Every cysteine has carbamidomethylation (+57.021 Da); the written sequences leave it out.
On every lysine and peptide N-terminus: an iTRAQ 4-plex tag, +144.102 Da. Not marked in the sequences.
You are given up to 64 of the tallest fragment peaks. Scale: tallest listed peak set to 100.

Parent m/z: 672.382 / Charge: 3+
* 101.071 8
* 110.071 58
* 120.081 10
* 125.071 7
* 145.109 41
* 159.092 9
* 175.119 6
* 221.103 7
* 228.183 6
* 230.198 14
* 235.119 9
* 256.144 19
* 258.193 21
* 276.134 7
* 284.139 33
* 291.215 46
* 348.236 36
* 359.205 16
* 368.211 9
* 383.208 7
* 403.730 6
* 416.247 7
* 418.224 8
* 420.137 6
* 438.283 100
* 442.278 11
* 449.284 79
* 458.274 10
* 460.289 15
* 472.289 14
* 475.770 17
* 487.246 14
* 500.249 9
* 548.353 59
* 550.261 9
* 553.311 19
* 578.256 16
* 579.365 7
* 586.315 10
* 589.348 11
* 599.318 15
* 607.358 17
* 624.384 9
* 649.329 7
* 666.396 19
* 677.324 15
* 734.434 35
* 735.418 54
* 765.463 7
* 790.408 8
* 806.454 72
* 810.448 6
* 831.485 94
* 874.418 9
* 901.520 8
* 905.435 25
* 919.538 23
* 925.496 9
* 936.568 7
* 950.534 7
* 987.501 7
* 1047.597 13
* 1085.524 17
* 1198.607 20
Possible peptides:
- LTTFQALQHPWVTGK (99%)
Mods: only the fixed ones | Cleavages seen: 13 of 14 | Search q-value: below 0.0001 | Organism: Mus musculus | Neutral mass: 2014.124 Da | Order not fixed by the main ion series: none
Fragment annotation:
* 101.071 = imm(Q)
* 110.071 = imm(H)
* 120.081 = imm(F)
* 145.109 = tag ion
* 159.092 = imm(W)
* 230.198 = a(1)
* 235.119 = internal HP
* 256.144 = internal PW-CO
* 258.193 = b(1)
* 276.134 = internal FQ
* 284.139 = internal PW
* 291.215 = y(1)
* 348.236 = y(2)
* 359.205 = y(5)-NH3++
* 383.208 = internal PWV
* 416.247 = y(6)++
* 442.278 = b(3)-H2O
* 449.284 = y(3)
* 460.289 = b(3)
* 475.770 = y(7)-H2O++
* 548.353 = y(4)
* 579.365 = a(4)
* 589.348 = b(4)-H2O
* 607.358 = b(4)
* 734.434 = y(5)
* 735.418 = b(5)
* 806.454 = b(6)
* 831.485 = y(6)
* 901.520 = b(7)-H2O
* 919.538 = b(7)
* 950.534 = y(7)-H2O
* 1047.597 = b(8)

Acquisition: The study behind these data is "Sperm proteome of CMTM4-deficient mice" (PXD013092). Sample organism: Mus musculus. Experimental condition: material: sperm; itraq mix: Cmtm4 knockout and wild type. Enzyme: trypsin. The instrument used was Q Exactive.